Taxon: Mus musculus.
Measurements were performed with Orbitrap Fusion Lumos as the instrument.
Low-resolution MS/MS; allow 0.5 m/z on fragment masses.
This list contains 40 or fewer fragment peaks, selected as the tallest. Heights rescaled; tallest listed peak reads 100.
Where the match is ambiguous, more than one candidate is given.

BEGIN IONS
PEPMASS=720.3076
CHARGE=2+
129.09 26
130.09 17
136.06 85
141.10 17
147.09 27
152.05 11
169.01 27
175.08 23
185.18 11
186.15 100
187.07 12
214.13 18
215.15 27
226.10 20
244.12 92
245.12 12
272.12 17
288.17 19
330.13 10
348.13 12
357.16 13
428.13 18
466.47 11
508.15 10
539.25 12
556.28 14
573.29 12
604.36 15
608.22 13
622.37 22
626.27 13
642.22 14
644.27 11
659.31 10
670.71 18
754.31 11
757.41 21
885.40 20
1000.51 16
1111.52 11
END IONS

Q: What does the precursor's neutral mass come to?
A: Computed: 1438.601 Da. Method: (m/z − 1.00728) × 2.

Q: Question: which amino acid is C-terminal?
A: Lysine, symbol K.

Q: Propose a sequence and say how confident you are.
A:
- NVQDGAS[Phospho]DSEIPK - fairly confident
- NVQDGASDS[Phospho]EIPK - doubtful
The peaks do not settle the modification site.

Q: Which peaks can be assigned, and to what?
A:
y1-H2O 129.09
y1 147.09
a2 186.15
b2 214.13
y2-H2O 226.10
y2 244.12
y3 357.16
y7 2+ 428.13
y5-NH3 556.28
y5 573.29
y7-H3PO4 757.41
y9-H3PO4 885.40
y10-H3PO4 1000.51

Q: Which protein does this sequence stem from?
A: Katanin p60 ATPase-containing subunit A-like 1 (Katnal1, Q8K0T4), residues 166 to 178.

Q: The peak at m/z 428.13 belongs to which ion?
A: Peak at m/z 428.13, assigned y7 2+: the last 7 residues (SDSEIPK), charge 2+.